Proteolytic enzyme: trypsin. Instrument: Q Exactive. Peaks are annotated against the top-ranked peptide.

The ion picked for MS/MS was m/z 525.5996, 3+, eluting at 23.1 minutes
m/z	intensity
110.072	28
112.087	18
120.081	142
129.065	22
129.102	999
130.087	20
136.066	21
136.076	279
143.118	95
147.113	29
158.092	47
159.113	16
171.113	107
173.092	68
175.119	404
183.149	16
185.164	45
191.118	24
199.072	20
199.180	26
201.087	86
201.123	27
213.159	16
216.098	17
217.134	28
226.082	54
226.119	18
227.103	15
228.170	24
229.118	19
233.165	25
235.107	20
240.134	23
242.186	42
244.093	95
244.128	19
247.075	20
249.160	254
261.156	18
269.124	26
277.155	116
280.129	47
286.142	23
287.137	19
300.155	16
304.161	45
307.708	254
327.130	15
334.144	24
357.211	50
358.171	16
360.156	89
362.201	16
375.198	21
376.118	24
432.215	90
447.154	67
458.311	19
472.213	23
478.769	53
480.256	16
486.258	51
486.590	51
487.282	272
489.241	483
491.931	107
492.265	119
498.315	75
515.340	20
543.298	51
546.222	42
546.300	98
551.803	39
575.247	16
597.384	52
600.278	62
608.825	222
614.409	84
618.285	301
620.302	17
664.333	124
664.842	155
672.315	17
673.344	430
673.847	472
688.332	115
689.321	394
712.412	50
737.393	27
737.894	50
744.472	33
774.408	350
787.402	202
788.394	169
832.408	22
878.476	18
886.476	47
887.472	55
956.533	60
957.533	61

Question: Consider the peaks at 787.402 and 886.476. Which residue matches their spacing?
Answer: A gap of 99.074 fits valine (V), residue mass 99.068.

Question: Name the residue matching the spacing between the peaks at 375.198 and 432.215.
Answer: The spacing comes out at 57.017. That corresponds to glycine (G), residue mass 57.021.

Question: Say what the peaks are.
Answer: 112.09 is imm. R-NH3, 158.09 is y1-NH3, 175.12 is y1, 226.08 is internal EGG-H2O, 242.19 is b2, 244.09 is internal EGG, 287.14 is y2-NH3, 300.16 is internal EAV, 304.16 is y2, 357.21 is b3, 358.17 is y3-NH3, 375.20 is y3, 376.12 is internal DME, 432.22 is y4, 447.15 is internal DMEA, 472.21 is y5-NH3, 489.24 is y5, 600.28 is b5-NH3, 618.29 is y6, 688.33 is b6, 689.32 is y7, 787.40 is b7, 788.39 is y8, 886.48 is b8

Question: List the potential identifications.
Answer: LKDMEAVVAEGGAER - 0.99

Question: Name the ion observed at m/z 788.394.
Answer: Peak at m/z 788.394, assigned y8: the last 8 residues (VAEGGAER), charge 1+.

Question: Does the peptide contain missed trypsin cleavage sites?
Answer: The peptide has 1, after K2.

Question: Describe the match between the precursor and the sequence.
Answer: Taking 525.5996 as the calculated m/z, the error equals 0.0 ppm.